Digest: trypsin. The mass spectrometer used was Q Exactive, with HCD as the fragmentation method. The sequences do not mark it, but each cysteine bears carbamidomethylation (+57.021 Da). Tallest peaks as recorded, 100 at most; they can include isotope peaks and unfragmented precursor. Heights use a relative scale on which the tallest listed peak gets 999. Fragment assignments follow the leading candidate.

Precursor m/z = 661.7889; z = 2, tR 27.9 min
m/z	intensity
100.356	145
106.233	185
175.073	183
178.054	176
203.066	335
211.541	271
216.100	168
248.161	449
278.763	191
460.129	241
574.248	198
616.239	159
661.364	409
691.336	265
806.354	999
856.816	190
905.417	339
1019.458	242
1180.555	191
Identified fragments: {"248.161": "y2", "691.336": "y6", "806.354": "y7", "905.417": "y8", "1019.458": "y9", "203.066": "b2", "175.073": "a2", "216.100": "int. TN", "460.129": "int. DDND"}
Best hit: SDTNVDDNDVTK (99%)
Elemental formula: C51H83N15O26
Calculated mass: 1321.5634 Da
Mass error: -0.1 ppm
Matched intensity: 60%
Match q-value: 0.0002
Order not fixed by the main ion series: S1-D2, D7-V10, T11-K12